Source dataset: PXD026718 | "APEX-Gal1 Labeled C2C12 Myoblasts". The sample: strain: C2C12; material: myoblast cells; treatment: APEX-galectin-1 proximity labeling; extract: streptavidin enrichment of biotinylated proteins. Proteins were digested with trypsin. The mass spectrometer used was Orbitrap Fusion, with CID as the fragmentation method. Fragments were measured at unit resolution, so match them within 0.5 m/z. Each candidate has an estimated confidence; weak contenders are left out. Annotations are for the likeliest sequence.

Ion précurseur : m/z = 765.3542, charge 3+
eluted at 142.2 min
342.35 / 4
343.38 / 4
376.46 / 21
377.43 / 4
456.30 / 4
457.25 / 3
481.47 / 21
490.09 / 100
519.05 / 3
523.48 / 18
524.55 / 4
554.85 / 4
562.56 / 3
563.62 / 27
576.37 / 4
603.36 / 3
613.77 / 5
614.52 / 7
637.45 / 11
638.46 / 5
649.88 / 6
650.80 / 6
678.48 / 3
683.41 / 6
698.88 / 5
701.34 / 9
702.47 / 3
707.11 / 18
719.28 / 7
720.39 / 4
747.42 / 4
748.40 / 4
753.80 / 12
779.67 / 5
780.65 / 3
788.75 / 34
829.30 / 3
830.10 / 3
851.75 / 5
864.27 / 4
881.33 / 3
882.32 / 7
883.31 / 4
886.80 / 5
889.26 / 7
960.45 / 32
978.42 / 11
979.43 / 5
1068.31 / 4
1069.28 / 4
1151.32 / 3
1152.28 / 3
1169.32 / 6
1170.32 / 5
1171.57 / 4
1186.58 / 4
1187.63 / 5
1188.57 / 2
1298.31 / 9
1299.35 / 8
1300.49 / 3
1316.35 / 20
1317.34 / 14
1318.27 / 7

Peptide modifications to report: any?
Yes, the peptide is modified: a TMT 6/10/11-plex tag on K19.

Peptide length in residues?
Peptide length = 19 residues.

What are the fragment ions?
y1+ +K(tmt) (376.46), y2+ +F (523.48), y3+ +N (637.45), y5+ +DE (881.33), y6+ +P (978.42), y6++ (490.09), y7++ +F (563.62), y9++ +ET (678.48), y11++ +YG (788.75), b6+ (519.05), b8+ +SI (719.28), b9+ +Y (882.32), b11+ +GE (1068.31), b12+ +T (1169.32), b13+ +F (1316.35), b16++ +PDE (829.30), y4-H2O+ (748.40), b8-H2O+ (701.34), y10++ or b14++ (707.11), y1+ isotope (377.43), y2+ isotope (524.55), y3+ isotope (638.46), b8-H2O+ isotope (702.47), b8+ isotope (720.39), b9+ isotope (883.31), y6+ isotope (979.43), b12+ isotope (1170.32), b13+ isotope (1317.34)

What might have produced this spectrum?
DGTGGMSIYGETFPDENFK(tmt) - 99%

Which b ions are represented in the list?
b6, b8, b9, b11, b12, b13 and b16.